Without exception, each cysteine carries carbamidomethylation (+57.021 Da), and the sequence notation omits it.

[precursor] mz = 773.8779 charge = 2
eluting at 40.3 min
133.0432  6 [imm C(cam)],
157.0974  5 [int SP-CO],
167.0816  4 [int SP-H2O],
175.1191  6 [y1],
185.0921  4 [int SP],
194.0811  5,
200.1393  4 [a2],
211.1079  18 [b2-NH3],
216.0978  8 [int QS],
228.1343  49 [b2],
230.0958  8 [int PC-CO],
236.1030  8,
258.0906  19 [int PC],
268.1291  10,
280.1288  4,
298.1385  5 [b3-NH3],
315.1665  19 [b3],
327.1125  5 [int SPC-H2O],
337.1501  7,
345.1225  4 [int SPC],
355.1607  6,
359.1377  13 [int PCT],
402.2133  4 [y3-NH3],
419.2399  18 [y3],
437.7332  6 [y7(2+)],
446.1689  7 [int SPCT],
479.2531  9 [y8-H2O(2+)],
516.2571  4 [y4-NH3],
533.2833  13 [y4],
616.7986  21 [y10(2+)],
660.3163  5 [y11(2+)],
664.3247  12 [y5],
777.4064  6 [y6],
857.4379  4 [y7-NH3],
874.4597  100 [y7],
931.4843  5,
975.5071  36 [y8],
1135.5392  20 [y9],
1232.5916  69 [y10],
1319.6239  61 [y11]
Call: VQSPCTPLMNPFR
How sure: secure, 99%
Theoretical neutral mass: 1545.7432 Da
Mass error: -1.3 ppm
Explained intensity: 93%
Bonds covered: 10 of 12
Source protein: Transmembrane protein 114 (TMEM114, B3SHH9)
Protein's organism: Homo sapiens
Precursor neutral mass: 1545.741 Da
Residues the ladder does not order: V1-Q2, P11-F12

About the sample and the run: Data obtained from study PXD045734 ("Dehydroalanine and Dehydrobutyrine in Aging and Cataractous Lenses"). The sample is from Homo sapiens. Sample details: material: lens fiber cells; extract: urea-insoluble fraction. Proteolysis: trypsin. Fragmentation by HCD; spectra measured on Q Exactive.